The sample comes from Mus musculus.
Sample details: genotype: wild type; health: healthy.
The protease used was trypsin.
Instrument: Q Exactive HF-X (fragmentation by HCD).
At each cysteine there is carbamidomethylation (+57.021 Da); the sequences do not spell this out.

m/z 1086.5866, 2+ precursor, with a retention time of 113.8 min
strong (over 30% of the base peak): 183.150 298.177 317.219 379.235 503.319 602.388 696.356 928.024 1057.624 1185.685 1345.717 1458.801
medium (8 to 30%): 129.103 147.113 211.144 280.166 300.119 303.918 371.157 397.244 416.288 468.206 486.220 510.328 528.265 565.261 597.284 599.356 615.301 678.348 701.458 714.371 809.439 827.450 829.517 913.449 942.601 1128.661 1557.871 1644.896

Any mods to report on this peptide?
No modification to report.

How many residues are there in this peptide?
Residues: 21.

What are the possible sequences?
1. DTTPLSVLCGADIQVVSVGIK: 99%

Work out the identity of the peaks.
m/z 129.103: y1-H2O
m/z 147.113: y1
m/z 183.150: int(PL-CO)
m/z 211.144: int(PL)
m/z 280.166: int(PLS-H2O)
m/z 298.177: int(PLS)
m/z 300.119: b3-H2O
m/z 317.219: y3
m/z 397.244: int(PLSV)
m/z 416.288: y4
m/z 503.319: y5
m/z 510.328: int(PLSVL)
m/z 528.265: b5
m/z 597.284: b6-H2O
m/z 602.388: y6
m/z 615.301: b6
m/z 696.356: b7-H2O
m/z 701.458: y7
m/z 714.371: b7
m/z 809.439: b8-H2O
m/z 827.450: b8
m/z 829.517: y8
m/z 928.024: y18++
m/z 942.601: y9
m/z 1057.624: y10
m/z 1128.661: y11
m/z 1185.685: y12
m/z 1345.717: y13
m/z 1458.801: y14
m/z 1557.871: y15
m/z 1644.896: y16

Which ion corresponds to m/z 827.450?
The ion b8 accounts for m/z 827.450: the first 8 residues (DTTPLSVL), charge 1+.